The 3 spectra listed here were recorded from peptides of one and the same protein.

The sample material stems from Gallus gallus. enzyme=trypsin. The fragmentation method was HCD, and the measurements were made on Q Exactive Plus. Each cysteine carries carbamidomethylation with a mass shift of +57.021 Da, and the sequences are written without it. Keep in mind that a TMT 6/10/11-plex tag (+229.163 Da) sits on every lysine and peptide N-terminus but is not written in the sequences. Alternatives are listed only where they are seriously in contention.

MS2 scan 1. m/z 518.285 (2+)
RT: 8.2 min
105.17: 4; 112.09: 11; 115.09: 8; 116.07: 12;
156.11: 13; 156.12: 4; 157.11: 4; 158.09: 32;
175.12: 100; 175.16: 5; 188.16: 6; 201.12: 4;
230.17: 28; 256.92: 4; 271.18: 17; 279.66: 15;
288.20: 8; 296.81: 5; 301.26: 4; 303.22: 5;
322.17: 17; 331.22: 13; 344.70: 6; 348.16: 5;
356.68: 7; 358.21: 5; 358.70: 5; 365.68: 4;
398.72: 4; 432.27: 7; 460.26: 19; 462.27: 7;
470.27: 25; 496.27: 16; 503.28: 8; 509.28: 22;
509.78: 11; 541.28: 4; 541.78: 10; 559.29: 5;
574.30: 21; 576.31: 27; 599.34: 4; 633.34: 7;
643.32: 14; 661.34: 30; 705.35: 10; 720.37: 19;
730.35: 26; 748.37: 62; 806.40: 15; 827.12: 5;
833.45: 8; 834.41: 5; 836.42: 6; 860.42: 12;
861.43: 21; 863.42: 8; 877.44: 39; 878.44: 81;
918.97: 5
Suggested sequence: TENSSLR
Conf.: 99%
Annotated peaks: 112.09 immonium R-NH3; 157.11 y1-H2O; 158.09 y1-NH3; 175.12 y1; 201.12 internal-SL; 230.17 intact tag; 271.18 y2-NH3; 288.20 y2; 303.22 a1; 331.22 b1; 358.21 y3-NH3; 432.27 a2; 460.26 b2; 462.27 y4; 509.28 parent-H2O^2; 509.78 parent-NH3^2; 559.29 y5-NH3; 574.30 b3; 576.31 y5; 633.34 a4; 643.32 b4-H2O; 661.34 b4; 705.35 y6; 720.37 a5; 730.35 b5-H2O; 748.37 b5

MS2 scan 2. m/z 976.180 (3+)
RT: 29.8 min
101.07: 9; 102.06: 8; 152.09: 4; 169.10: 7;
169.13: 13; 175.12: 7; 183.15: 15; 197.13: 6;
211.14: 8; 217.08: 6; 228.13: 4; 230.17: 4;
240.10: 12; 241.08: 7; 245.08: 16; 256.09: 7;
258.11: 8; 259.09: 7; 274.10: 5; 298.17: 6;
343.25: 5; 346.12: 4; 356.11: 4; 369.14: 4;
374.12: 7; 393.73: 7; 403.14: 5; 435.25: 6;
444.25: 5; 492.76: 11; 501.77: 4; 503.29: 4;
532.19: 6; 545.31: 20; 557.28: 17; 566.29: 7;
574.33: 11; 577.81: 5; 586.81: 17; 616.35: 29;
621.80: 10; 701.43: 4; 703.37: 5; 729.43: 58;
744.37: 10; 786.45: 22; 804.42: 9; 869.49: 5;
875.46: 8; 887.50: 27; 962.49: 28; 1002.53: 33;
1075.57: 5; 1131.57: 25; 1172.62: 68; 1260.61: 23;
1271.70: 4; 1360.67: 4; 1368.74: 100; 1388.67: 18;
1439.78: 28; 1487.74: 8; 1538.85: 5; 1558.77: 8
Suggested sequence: LSDALGTDEEQVAPVPLSATEASAGIR
Conf.: 99%
Annotated peaks: 101.07 immonium Q; 102.06 immonium E; 169.10 internal-AP; 169.13 internal-PV-CO; 175.12 y1; 183.15 internal-PL-CO; 197.13 internal-PV; 211.14 internal-PL; 217.08 internal-TD; 228.13 internal-QV; 230.17 intact tag; 240.10 internal-EQ-H2O; 241.08 internal-EE-H2O; 245.08 internal-DE; 256.09 internal-SDA-H2O; 258.11 internal-EQ; 259.09 internal-EE; 274.10 internal-SDA; 298.17 internal-PLS; 343.25 b1; 346.12 internal-TDE; 356.11 internal-DEE-H2O; 374.12 internal-DEE; 403.14 internal-GTDE; 503.29 y5; 545.31 b3; 574.33 y6; 577.81 y12-H2O^2; 586.81 y12^2; 616.35 b4; 701.43 a5; 703.37 y7; 729.43 b5; 786.45 b6; 804.42 y8; 869.49 b7-H2O; 875.46 y9; 887.50 b7; 962.49 y10; 1002.53 b8; 1075.57 y11; 1131.57 b9; 1172.62 y12; 1260.61 b10; 1271.70 y13; 1360.67 a11; 1368.74 y14; 1388.67 b11; 1439.78 y15; 1487.74 b12; 1538.85 y16; 1558.77 b13

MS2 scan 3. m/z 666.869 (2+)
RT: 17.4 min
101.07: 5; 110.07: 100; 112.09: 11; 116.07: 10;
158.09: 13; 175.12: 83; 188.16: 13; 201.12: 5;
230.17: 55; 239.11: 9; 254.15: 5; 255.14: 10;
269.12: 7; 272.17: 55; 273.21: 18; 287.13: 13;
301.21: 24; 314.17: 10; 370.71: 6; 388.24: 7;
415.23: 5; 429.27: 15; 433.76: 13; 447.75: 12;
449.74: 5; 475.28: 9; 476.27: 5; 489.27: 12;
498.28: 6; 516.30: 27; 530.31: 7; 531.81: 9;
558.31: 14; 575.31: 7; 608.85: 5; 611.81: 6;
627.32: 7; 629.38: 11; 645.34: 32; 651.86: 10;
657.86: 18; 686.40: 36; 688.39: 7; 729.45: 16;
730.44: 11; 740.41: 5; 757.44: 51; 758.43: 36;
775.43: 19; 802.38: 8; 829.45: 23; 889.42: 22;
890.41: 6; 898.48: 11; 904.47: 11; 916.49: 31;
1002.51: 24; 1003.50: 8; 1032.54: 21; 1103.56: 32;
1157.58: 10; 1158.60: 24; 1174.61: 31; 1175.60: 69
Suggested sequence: AQESLASLER
Conf.: 99%
Annotated peaks: 101.07 immonium Q; 112.09 immonium R-NH3; 158.09 y1-NH3; 175.12 y1; 230.17 intact tag; 273.21 a1; 287.13 y2-NH3; 301.21 b1; 429.27 b2; 530.31 a3; 558.31 b3; 575.31 y5; 627.32 b4-H2O; 645.34 b4; 657.86 parent-H2O^2; 688.39 y6; 740.41 b5-H2O; 758.43 b5; 775.43 y7; 829.45 b6; 898.48 b7-H2O; 904.47 y8; 916.49 b7; 1032.54 y9

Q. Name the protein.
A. Kinectin (KTN1, Q90631).

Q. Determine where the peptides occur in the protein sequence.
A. LSDALGTDEEQVAPVPLSATEASAGIR (86-112), TENSSLR (773-779), AQESLASLER (1292-1301).

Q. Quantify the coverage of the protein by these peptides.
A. 44 of the 1364 residues, or 3%.